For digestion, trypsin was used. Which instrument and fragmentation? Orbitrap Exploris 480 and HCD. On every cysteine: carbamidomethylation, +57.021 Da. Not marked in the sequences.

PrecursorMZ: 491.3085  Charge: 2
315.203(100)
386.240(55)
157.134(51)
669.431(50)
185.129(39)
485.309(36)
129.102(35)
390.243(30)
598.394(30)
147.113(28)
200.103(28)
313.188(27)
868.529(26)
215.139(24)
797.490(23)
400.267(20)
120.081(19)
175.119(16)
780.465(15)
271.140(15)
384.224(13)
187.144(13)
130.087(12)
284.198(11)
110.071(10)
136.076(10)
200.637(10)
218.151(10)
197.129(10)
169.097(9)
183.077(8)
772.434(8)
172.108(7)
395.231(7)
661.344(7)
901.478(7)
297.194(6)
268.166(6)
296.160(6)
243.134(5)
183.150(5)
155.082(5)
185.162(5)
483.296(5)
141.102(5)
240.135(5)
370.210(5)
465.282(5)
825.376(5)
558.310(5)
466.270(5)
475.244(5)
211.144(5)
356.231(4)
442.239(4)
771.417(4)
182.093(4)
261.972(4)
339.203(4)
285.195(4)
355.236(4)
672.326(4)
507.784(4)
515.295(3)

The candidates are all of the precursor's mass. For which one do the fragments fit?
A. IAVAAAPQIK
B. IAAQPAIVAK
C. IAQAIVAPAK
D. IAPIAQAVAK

C - IAQAIVAPAK. Looking at matched b and y ions, we get 7 for A, 7 for B, 12 for C and 5 for D.

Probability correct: 99%
Fragment annotation: 147.113 is y1+; 218.151 is y2+; 315.203 is y3+; 386.240 is y4+; 485.309 is y5+; 598.394 is y6+; 669.431 is y7+; 797.490 is y8+; 868.529 is y9+; 185.129 is b2+; 313.188 is b3+; 384.224 is b4+; 129.102 is y1-H2O+; 130.087 is y1-NH3+; 297.194 is y3-H2O+; 780.465 is y8-NH3+; 296.160 is b3-NH3+; 157.134 is a2+; 285.195 is a3+; 356.231 is a4+; 141.102 is int AP-CO; 169.097 is int AP; 172.108 is int AQ-CO; 200.103 is int AQ; 240.135 is int APA; 268.166 is int VAP; 271.140 is int AQA; 284.198 is int AIV; 339.203 is int VAPA; 355.236 is int AIVA
Likely also present: ELLTLEEKDPKR [z=3] - 175.119 is y1+; 243.134 is b2+; 400.267 is y3+; 515.295 is y4+; 772.434 is y6+; 901.478 is y7+